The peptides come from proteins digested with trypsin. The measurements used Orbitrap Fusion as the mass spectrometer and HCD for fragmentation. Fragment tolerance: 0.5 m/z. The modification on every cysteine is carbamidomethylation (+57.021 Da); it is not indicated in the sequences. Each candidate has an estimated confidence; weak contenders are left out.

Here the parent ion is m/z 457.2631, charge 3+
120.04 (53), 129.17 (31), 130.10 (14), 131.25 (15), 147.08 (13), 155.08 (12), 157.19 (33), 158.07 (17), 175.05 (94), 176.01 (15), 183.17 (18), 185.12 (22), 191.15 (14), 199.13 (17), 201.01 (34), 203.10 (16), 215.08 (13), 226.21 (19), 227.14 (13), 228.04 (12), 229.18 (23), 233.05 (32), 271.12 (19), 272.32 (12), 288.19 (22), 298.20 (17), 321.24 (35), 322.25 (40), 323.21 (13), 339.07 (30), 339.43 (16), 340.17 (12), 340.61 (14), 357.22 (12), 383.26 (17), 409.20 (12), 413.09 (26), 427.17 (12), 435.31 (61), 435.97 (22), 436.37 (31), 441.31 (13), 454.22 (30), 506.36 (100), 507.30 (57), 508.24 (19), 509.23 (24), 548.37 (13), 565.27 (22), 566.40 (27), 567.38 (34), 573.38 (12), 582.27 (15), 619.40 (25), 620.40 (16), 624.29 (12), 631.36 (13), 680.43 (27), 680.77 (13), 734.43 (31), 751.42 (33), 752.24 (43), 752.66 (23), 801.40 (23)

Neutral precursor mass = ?
Subtract 1.00728 from the m/z and multiply the result by 3: 1368.767 Da.

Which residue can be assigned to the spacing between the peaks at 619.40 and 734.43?
Observed difference: 115.03. Matching residue: aspartate (D). Residue mass: 115.03.

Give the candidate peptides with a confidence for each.
KPLPEADLAFLR
P(correct): 0.99
Runners-up: none

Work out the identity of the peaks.
imm. F = 120.04; y1-H2O+ = 157.19; y1+ = 175.05; b2+ = 226.21; y2+ = 288.19; b3-H2O+ = 321.24; b3-NH3+ = 322.25; y3+ = 435.31; y4+ = 506.36; b5-NH3+ = 548.37; b5+ = 565.27; y5+ = 619.40; y6+ = 734.43; b7+ = 751.42

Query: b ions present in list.
b2, b5 and b7.